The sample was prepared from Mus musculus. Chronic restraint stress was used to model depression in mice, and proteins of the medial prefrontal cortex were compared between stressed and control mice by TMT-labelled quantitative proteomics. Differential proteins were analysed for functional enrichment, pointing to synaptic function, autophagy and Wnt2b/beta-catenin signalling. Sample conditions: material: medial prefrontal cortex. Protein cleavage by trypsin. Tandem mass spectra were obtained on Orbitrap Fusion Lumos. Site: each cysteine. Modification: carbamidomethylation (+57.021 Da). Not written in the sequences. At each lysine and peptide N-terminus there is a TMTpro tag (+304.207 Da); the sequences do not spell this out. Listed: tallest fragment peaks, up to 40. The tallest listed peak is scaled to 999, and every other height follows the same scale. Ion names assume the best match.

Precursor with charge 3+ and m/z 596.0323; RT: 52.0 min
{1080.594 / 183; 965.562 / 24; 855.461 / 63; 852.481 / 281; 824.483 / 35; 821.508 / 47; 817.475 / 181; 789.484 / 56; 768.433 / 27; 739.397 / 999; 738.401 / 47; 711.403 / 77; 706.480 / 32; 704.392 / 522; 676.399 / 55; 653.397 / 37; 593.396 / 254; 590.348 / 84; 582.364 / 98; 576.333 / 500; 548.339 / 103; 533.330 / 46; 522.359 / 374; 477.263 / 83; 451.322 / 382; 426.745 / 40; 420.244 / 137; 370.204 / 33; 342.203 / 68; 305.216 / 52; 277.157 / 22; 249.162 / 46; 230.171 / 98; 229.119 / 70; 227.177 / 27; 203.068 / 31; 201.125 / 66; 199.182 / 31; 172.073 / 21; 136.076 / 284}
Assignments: Imm-Y (136.076), int IL-CO (199.182), int LD-CO (201.125), int IL (227.177), int LD (229.119), int YI-CO (249.162), int YI (277.157), intact tag (305.216), int ILD (342.203), b1 (420.244), y1 (451.322), b2 (477.263), y2 (522.359), a3 (548.339), b3 (576.333), prec-NH3 3+ (590.348), y3 (593.396), y4 (706.480), a4 (711.403), b4 (739.397), y5 (821.508), a5 (824.483), b5 (852.481), b6 (965.562), b7 (1080.594)
Top hit: DGVYILDLAAK
Estimated confidence: 90%
Lower-ranked matches: none close
Chemical formula: C70[13C]14H138N14[15N]4O23 | Precursor mass error: +12.2 ppm | Explained intensity: 76% | Cleavages seen: 10 of 10 | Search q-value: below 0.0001 | Measured neutral mass: 1785.075 Da
Further peaks fit a co-eluting peptide: DIGNIISDAMK/3 at m/z 595.68, with b2 (533.330), y2 (582.364), y3 (653.397), b4 (704.392), y4 (768.433), b5 (817.475), y5 (855.461)